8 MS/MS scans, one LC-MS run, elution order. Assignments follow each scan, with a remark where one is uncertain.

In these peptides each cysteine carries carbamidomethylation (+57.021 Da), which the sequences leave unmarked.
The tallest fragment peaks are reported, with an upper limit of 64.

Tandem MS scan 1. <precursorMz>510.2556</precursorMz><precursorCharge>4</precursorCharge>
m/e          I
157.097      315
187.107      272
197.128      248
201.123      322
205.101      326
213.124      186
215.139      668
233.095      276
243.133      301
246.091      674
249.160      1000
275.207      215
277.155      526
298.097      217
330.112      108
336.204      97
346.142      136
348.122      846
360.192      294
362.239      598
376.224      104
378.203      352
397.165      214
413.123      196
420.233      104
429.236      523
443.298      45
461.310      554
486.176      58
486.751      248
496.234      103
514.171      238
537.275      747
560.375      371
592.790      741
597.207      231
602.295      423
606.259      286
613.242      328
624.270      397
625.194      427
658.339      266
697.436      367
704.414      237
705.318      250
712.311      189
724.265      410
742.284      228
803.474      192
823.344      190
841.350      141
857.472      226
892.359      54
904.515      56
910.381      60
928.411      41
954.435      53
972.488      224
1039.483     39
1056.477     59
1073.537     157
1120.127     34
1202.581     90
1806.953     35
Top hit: YLTMDVLETDCHVVSKK
Confidence: 0.99
Other contenders: -
Mods: only the fixed ones
Formula: C88H144N22O29S2
Error: +1.1 ppm
Cleavages seen: 13 of 16
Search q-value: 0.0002
Termini: one end was not made by the enzyme
Peak annotations: 187.107 int. VS; 197.128 int. LT-H2O; 205.101 int. TM-CO; 215.139 int. LT; 233.095 int. TM; 243.133 int. LE; 249.160 a2; 275.207 y2; 277.155 b2; 298.097 int. CH; 330.112 int. TMD-H2O; 336.204 int. HVV; 346.142 int. MDV; 348.122 int. TMD; 360.192 b3-H2O; 362.239 y3; 378.203 b3; 397.165 int. CHV; 413.123 int. DCH; 420.233 y7-H2O(2+); 429.236 y7(2+); 443.298 y4-H2O; 461.310 y4; 486.751 y8(2+); 496.234 int. CHVV; 514.171 int. TDCH; 537.275 y9(2+); 560.375 y5; 592.790 y10-H2O(2+); 606.259 b5-H2O; 624.270 b5; 658.339 y11(2+); 697.436 y6; 705.318 b6-H2O; 857.472 y7; 972.488 y8; 1073.537 y9; 1202.581 y10

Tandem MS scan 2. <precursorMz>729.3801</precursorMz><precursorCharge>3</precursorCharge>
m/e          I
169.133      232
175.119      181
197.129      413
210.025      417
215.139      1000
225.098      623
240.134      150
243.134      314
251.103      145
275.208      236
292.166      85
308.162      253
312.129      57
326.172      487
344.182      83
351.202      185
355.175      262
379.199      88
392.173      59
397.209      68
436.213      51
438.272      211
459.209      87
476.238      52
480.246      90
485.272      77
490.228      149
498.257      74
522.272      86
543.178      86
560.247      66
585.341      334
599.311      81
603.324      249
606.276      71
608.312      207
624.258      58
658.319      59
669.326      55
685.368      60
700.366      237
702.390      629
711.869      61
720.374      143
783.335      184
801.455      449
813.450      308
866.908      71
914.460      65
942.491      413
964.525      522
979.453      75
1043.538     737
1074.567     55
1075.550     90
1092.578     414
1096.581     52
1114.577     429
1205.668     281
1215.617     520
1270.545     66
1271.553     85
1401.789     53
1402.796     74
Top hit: SHSGGKNDPVLQYVVNNSLR with an M+2 precursor
Confidence: 0.99
Other contenders: -
Mods: none
Formula: C93H150N30O31
Cleavages seen: 10 of 19
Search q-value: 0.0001
Peak annotations: 175.119 y1; 225.098 b2; 312.129 b3; 392.173 b8(2+); 438.272 int. PVLQ; 490.228 b10(2+); 603.324 y5; 685.368 y6-NH3; 702.390 y6; 783.335 b8; 801.455 y7; 964.525 y8; 979.453 b10; 1074.567 y9-H2O; 1075.550 y9-NH3; 1092.578 y9; 1205.668 y10; 1401.789 y12; 1402.796 y12 13C

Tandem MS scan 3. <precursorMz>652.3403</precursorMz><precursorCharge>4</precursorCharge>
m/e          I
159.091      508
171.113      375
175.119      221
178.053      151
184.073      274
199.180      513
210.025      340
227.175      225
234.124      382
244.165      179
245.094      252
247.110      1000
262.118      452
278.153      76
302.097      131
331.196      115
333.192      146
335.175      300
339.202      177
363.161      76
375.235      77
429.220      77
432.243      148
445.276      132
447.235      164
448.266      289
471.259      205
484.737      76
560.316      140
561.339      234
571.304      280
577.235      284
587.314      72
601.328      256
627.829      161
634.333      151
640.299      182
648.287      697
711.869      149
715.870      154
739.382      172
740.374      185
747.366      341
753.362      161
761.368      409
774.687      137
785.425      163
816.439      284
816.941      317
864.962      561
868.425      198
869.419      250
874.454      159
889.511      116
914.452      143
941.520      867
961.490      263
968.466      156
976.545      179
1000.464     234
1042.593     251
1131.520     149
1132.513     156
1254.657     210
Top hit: KKDGESSDVLLWANVSLIANCQR with an M+3 precursor
Confidence: 0.60
Other contenders: another sequence or form (confidence 0.40)
Peak annotations: 159.091 imm W; 175.119 y1; 429.220 y7-NH3(2+); 648.287 y5; 761.368 y6; 874.454 y7; 961.490 y8

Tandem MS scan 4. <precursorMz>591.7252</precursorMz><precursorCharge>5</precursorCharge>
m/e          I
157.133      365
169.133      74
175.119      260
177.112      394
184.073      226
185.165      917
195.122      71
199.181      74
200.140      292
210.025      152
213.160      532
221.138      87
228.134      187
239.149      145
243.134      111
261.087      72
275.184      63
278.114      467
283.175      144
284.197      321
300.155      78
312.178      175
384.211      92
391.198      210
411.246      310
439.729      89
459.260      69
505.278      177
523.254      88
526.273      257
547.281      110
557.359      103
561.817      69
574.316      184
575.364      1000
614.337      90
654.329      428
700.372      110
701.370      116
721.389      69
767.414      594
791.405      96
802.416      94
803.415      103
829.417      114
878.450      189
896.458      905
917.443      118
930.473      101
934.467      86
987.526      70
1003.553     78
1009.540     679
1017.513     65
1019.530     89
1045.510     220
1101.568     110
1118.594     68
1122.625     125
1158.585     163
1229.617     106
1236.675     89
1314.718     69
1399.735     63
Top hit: VIALDTSFRPVNQLYNIIELQDVHR with an M+1 precursor
Confidence: 0.95
Other contenders: -
Mods: none
Formula: C133H213N37O39
Cleavages seen: 15 of 24
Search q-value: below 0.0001
Peak annotations: 175.119 y1; 185.165 a2; 200.140 int. NI-CO; 213.160 b2; 228.134 int. NI; 243.134 int. IE; 278.114 int. YN; 284.197 b3; 300.155 int. ALD; 312.178 y2; 384.211 y6(2+); 391.198 int. LYN; 411.246 y3; 439.729 y7-H2O(2+); 505.278 y8(2+); 526.273 y4; 561.817 y9(2+); 654.329 y5; 700.372 y11(2+); 721.389 b13(2+); 767.414 y6; 878.450 y7-H2O; 896.458 y7; 1003.553 b9; 1009.540 y8; 1118.594 y18-H2O(2+); 1122.625 y9; 1236.675 y10; 1399.735 y11

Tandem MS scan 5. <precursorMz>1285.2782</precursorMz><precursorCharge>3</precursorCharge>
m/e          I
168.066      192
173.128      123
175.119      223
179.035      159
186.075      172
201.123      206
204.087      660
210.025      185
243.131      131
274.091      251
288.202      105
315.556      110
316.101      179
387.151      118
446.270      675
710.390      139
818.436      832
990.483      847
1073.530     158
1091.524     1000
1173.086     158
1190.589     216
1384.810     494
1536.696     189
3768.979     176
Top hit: IEASSPLGLQTSLYYSAMSESTSEEVTGDGSLDGTIR with an M+2 precursor
Confidence: 0.60
Other contenders: another sequence or form (confidence 0.40)
Peak annotations: 173.128 int. SL-CO; 175.119 y1; 201.123 int. SL; 243.131 b2; 288.202 y2; 446.270 y4; 818.436 y8; 990.483 y10; 1073.530 y11-H2O; 1091.524 y11; 1190.589 y12

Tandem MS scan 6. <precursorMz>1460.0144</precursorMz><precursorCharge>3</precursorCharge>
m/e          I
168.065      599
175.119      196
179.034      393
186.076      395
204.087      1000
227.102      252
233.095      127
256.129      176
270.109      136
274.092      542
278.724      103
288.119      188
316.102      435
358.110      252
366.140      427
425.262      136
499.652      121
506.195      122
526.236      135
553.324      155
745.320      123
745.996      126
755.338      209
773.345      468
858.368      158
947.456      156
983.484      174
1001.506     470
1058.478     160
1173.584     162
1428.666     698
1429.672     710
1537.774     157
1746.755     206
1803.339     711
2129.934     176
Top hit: GETMSPAVPEMVSVSDTLTWQALAQCGTPECSSAMLQHLR with an M+2 precursor
Confidence: 0.60
Other contenders: another sequence or form (confidence 0.40)
Peak annotations: 175.119 y1; 256.129 int. SPA; 270.109 b3-H2O; 288.119 b3; 425.262 y3; 506.195 b5; 553.324 y4; 755.338 b8-H2O; 773.345 b8; 1428.666 y12; 1429.672 y12 13C; 1746.755 y15

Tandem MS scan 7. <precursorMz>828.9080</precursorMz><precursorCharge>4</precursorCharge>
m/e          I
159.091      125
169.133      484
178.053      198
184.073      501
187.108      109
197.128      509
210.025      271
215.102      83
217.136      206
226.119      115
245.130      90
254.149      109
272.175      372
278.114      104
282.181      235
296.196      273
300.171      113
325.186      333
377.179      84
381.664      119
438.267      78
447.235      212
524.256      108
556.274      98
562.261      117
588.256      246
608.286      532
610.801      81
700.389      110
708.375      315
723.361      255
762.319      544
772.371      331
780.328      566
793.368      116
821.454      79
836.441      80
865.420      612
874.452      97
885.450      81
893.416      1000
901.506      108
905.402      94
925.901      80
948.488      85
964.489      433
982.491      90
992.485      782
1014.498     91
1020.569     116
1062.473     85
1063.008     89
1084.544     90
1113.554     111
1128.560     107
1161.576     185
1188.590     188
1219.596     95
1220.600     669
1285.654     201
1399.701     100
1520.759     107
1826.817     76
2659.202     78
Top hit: RFEEMSIVPVVYNYWDQAAQIALHM(ox)ER with an M+1 precursor
Confidence: 0.75
Other contenders: RFEEMSIVPVVYNYWDQAAQ(deam)IALHM(ox)ER (confidence 0.05); another sequence or form (confidence 0.20)
Peak annotations for the leading candidate: 159.091 imm W; 296.196 int. VPV; 377.179 int. VYN; 381.664 b6-H2O(2+); 524.256 y4-CH4SO; 562.261 b4; 588.256 y4; 708.375 y6-CH4SO; 762.319 b6-H2O; 772.371 y6; 780.328 b6; 821.454 y7-CH4SO; 865.420 y14-H2O(2+); 885.450 y7; 893.416 b7; 964.489 a8; 992.485 b8; 1062.473 y17(2+); 1084.544 y9; 1188.590 b10; 1520.759 y13-CH4SO

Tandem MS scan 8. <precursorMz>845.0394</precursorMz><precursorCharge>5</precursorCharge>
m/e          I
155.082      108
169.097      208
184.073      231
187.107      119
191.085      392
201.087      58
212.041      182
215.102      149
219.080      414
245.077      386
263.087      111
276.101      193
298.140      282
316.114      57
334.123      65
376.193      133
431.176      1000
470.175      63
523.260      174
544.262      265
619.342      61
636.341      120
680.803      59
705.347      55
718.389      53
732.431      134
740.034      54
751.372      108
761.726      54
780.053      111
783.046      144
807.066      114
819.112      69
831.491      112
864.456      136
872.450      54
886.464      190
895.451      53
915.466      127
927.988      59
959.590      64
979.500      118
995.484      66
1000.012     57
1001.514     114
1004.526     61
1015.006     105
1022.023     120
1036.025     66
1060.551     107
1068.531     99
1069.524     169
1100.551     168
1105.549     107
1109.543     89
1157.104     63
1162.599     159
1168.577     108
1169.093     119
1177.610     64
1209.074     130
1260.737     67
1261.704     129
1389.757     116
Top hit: M(ox)AGLGLYGHYVRPHVGTYLDEAITSIKVYLDKVLPAED with an M+1 precursor
Confidence: 0.20
Other contenders: M(ox)AGLGLYGHYVR(cit)PHVGTYLDEAITSIKVYLDKVLPAED (confidence 0.10); another sequence or form (confidence 0.70)
Peak annotations for the leading candidate: 155.082 b2-CH4SO; 169.097 int. PA; 191.085 a2; 201.087 int. EA; 219.080 b2; 245.077 y2-H2O; 263.087 y2; 276.101 b3; 298.140 int. PAE; 316.114 y3-H2O; 334.123 y3; 431.176 y4; 544.262 y5; 1162.599 y10; 1389.757 y12

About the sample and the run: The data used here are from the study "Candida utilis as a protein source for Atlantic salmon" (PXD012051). The sample is from Salmo salar. Conditions of this sample: material: blood plasma. Digestion enzyme: trypsin. Instrument of acquisition: Q Exactive.